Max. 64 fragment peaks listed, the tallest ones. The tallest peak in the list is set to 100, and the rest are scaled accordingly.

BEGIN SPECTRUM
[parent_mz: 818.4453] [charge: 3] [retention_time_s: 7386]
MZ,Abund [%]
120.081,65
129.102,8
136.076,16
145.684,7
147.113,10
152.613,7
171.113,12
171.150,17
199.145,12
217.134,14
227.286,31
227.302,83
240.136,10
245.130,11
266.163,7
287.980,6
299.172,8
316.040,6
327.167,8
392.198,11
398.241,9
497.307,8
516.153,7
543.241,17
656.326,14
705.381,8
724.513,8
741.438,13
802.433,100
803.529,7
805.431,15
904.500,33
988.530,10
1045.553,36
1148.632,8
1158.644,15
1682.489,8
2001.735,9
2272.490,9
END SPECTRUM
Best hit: VVAQVLMYPFFIGSVPTQSEIK
Conf.: 99%
Modified residues: none | Molecular formula: C116H181N25O31S | Precursor mass error: +2.6 ppm | Share of listed intensity explained: 68% | Bonds covered: 12 of 21 | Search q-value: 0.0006 | Measured neutral mass: 2452.314 Da
Assignments: 147.11 y1 | 705.38 y6 | 802.43 y7 | 988.53 y9 | 1045.55 y10 | 1158.64 y11 | 199.15 b2 | 398.24 b4 | 497.31 b5 | 741.44 b7 | 904.50 b8 | 1148.63 b10 | 129.10 y1-H2O | 171.15 a2 | 171.11 VA internal | 217.13 PF-CO internal | 245.13 PF internal | 299.17 VAQ internal | 327.17 PTQ internal | 392.20 PFF internal | 543.24 PTQSE internal | 656.33 PTQSEI internal | 120.08 imm(F) | 136.08 imm(Y)

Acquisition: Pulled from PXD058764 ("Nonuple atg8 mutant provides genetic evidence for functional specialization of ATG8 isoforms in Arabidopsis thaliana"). The sample analysed here came from Arabidopsis thaliana. Cleaved with trypsin. The peptide ions were fragmented by HCD; the mass spectrometer was Orbitrap Exploris 480.